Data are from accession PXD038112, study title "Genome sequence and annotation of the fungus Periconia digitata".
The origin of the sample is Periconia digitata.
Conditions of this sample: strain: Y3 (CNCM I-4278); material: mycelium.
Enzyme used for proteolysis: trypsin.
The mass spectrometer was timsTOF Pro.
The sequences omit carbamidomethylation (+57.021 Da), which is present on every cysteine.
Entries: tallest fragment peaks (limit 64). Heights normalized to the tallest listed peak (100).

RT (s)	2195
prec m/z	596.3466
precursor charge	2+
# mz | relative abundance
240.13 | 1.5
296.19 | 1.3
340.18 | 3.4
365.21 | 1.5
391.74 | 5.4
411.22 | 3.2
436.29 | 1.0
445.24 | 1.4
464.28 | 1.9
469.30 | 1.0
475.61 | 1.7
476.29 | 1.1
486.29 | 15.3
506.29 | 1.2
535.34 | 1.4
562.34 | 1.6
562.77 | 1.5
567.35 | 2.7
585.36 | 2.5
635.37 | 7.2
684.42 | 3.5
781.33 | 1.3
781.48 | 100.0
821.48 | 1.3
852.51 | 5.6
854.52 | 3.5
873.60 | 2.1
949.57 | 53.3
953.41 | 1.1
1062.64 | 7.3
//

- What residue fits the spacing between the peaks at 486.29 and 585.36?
  The gap comes to 99.07. The residue that fits is valine (V), residue mass 99.07.

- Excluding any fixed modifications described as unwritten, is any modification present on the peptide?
  Yes, list acetylation on the N-terminus.

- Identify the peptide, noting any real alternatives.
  {"(+42.01)-SIPAPVVPLEK": "near certain, 99%"}

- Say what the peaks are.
  296.19 [internal PVV] | 340.18 [b3] | 365.21 [internal PAPV] | 411.22 [b4] | 464.28 [internal PAPVV] | 486.29 [y4] | 567.35 [y5-H2O] | 585.36 [y5] | 635.37 [internal PVVPLE] | 684.42 [y6] | 781.48 [y7] | 852.51 [y8] | 949.57 [y9] | 1062.64 [y10]